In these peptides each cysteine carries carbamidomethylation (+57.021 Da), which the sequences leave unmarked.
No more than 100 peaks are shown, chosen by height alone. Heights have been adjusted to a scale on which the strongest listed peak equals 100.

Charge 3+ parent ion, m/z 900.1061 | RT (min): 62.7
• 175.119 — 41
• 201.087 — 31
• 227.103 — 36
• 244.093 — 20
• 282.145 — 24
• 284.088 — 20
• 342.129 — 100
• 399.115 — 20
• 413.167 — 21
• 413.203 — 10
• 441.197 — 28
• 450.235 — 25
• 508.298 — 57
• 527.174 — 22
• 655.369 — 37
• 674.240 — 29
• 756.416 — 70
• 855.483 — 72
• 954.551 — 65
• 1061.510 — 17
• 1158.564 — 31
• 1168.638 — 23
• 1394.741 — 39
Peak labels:
175.119  y1 +R
508.298  y4 +PVH
655.369  y5 +F
756.416  y6 +T
855.483  y7 +V
954.551  y8 +V
1168.638  y10 +DV
1394.741  y12 +PE
284.088  b3-H2O
399.115  b4-H2O
527.174  b5-H2O
674.240  b6-H2O
201.087  internal-AE
227.103  internal-PE
244.093  internal-DQ
342.129  internal-PED
413.167  internal-APED
441.197  internal-PEDV
Leading candidate: EGDDQFLEVAEAPEDVVVTFPVHR
P(correct): 0.90
Modifications: none
Mass error: +1.6 ppm
Intensity explained: 87%
Bonds covered: 8 of 23
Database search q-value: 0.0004
Taxon: Equus caballus
Measured neutral mass: 2697.296 Da
Residues whose order the peaks leave open: E1-A12, P13-E14, D15-V16, P21-H23

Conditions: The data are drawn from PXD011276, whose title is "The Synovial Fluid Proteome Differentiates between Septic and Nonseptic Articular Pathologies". Source species: Equus caballus. Conditions of this sample: material: synovial fluid; health: osteoarthritis; extract: ProteoMiner low-abundance protein enrichment, on-bead tryptic digest. The digestion used trypsin. Spectrometer: Q Exactive.